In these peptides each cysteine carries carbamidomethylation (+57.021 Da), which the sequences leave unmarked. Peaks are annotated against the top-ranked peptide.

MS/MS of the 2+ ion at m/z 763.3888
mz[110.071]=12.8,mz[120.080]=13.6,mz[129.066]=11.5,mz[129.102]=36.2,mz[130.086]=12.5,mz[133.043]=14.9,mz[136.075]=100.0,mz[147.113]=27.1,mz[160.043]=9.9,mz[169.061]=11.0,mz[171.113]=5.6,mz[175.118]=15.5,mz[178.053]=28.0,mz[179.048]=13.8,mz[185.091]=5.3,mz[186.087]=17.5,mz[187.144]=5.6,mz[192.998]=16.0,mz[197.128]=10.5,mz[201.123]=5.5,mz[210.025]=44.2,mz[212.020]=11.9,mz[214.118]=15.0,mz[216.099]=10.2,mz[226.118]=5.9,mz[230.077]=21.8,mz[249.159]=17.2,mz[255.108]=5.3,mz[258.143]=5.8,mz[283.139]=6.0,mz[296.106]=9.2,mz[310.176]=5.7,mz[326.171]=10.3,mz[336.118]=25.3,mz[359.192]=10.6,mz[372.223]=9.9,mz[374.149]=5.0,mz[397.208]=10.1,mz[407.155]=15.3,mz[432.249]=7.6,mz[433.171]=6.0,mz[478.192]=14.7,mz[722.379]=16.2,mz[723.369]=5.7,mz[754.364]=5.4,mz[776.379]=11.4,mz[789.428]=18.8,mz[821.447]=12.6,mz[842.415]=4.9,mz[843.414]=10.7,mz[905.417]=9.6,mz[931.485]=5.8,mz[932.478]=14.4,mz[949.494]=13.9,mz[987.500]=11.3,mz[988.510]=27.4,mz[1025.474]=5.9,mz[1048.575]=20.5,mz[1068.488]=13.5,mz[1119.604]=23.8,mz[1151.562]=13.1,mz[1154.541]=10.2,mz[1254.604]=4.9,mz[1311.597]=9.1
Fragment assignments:
ion	m/z
y1	147.113
y6	722.379
y7	821.447
y8	949.494
y9	1048.575
y10	1119.604
b3	336.118
b4	407.155
b5	478.192
y1-H2O	129.102
y1-NH3	130.086
y3-H2O	372.223
y8-H2O	931.485
y8-NH3	932.478
Imm-F	120.080
Imm-Y	136.075
Peptide: DGYAAVQVGFQDKK (confidence 99%)
Mods: none
Calculated mass: 1524.7573 Da
Intensity explained: 40%
Precursor neutral mass: 1524.763 Da
Stretches of unproven order: D1-Y3, G9-K13

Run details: Proteins co-extracted from frozen feces (Qiagen AllPrep, APP buffer precipitation); 1 µg run into one SDS gel band, in-gel reduction, alkylation and trypsin digestion; nanoLC-MS/MS with a 120 min gradient on a Q Exactive HF, data-dependent top-10. The sample: organism: human gut metagenome; material: feces; clinical group: healthy; extract: protein fraction from sequential DNA/RNA/protein extraction, in-gel tryptic digest. Proteins were subjected to digestion with trypsin. Data acquired on Q Exactive HF.